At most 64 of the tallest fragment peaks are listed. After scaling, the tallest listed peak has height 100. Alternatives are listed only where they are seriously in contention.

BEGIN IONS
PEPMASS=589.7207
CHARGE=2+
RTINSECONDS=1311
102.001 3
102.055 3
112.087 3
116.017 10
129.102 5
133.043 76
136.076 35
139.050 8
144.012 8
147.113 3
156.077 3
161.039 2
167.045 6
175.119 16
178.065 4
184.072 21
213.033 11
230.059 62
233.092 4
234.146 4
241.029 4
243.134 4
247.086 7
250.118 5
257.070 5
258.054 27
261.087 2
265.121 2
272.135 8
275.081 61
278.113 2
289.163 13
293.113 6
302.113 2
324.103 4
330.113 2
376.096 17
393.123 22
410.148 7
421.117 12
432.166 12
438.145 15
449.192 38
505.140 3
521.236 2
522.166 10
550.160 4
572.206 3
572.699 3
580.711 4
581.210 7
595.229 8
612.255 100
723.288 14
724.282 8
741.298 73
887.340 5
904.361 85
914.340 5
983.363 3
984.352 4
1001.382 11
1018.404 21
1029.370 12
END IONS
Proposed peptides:
1. C[Carbamidomethyl]NYEYC[Carbamidomethyl]NR (confidence 0.99)
Elemental formula: C47H67N15O17S2; Precursor error: -1.0 ppm; Explained intensity: 72%; Bonds covered: 7 of 7; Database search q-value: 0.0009; Species: Plasmodium falciparum; Measured neutral mass: 1177.427 Da; Order not shown by the fragments: none
Annotation:
612.26: y4
904.36: y6
133.04: a1
741.30: y5
275.08: b2
449.19: y3
136.08: immonium Y
258.05: b2-NH3
1018.40: y7
175.12: y1
438.15: b3
723.29: y5-H2O
289.16: y2
421.12: b3-NH3
432.17: y3-NH3
1001.38: y7-NH3
272.14: y2-NH3
595.23: y4-NH3
247.09: a2
581.21: precursor-NH3^2
410.15: a3
293.11: internal YE
257.07: b2-H2O
250.12: internal NY-CO
887.34: y6-NH3
550.16: b4-NH3
580.71: precursor-H2O^2
324.10: internal YC[Carbamidomethyl]
102.06: immonium E
112.09: immonium R-NH3
278.11: internal NY

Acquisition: Origin (species): Plasmodium falciparum 3D7. Sample details: material: schizonts (in human erythrocytes); extract: anti-HA immunoprecipitate, SDS-PAGE gel band; fraction: gel band H. The protein sample was treated with trypsin for digestion. Instrument and fragmentation method: Orbitrap Fusion Lumos, HCD.